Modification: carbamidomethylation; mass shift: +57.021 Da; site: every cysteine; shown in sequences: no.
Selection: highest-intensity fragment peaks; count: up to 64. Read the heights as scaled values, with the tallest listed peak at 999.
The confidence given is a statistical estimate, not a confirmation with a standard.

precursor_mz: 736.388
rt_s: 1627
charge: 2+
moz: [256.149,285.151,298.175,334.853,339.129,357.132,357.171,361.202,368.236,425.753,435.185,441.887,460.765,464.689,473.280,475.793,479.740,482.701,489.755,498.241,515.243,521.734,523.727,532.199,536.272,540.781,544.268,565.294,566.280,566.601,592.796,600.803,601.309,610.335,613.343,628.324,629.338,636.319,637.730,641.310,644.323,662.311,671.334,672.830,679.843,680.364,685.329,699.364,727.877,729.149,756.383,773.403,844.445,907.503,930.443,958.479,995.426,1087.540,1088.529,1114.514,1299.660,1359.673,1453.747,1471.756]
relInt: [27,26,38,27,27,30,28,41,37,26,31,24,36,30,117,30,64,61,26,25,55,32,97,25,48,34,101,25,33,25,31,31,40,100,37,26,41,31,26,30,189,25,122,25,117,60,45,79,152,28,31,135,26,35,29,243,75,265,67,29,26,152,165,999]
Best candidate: IASIQ[Deamidated]NAYHLANR
Confidence: confident
PTMs: deamidation on Q5; Formula: C64H102N20O20; Monoisotopic mass: 1470.7579 Da; Intensity explained: 60%; Backbone bonds with an ion: 9 of 12; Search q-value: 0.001; Observed mass: 1470.761 Da
Peak identities:
mz,ion
473.280,y4
479.740,y8^2
544.268,y9^2
600.803,y10^2
601.309,y10^2 M+1
610.335,y5
628.324,b6
644.323,y11^2
671.334,y12-17^2
679.843,y12^2
699.364,b7
727.877,p-17^2
756.383,y6-17
773.403,y6
844.445,y7
958.479,y8
1087.540,y9
1471.756,p

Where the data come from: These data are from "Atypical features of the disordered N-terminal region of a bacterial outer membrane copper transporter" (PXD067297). Origin (species): Caulobacter vibrioides NA1000. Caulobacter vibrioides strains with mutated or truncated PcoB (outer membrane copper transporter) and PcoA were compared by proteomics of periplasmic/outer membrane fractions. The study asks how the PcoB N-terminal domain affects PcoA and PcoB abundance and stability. The sample: strain: NA1000; medium: PYE. Enzyme used for proteolysis: trypsin. Note that the instrument was timsTOF Pro.